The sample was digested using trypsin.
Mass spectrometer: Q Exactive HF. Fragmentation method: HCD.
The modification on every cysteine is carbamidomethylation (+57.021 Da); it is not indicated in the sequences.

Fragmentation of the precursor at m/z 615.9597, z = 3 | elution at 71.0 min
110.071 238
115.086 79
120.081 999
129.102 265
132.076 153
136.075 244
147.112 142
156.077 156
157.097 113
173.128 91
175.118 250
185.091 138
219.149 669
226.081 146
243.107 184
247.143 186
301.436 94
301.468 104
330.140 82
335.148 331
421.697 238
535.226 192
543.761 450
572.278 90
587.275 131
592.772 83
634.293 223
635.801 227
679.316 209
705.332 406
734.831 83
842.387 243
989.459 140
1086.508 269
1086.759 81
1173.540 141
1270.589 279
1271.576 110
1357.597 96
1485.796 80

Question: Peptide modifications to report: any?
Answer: None to report.

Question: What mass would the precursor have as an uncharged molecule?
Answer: It is 1844.857 Da, since (m/z − 1.00728) × 3 gives that value.

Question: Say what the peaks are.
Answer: 175.118 is y1 +R | 335.148 is y2 +C | 535.226 is y4 +AE | 634.293 is y5 +V | 705.332 is y6 +A | 842.387 is y7 +H | 421.697 is y7++ | 989.459 is y8 +F | 1086.508 is y9 +P | 543.761 is y9++ | 1173.540 is y10 +S | 587.275 is y10++ | 1270.589 is y11 +P | 635.801 is y11++ | 679.316 is y12++ +S | 247.143 is b2 +FV | 734.831 is y13-NH3++ | 219.149 is a2 | 157.097 is internal SP-CO | 185.091 is internal SP | 243.107 is internal NQ | 330.140 is internal NQS | 110.071 is imm H | 120.081 is imm F

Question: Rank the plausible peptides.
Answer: FVNQSPSPFHAVAECR (99%)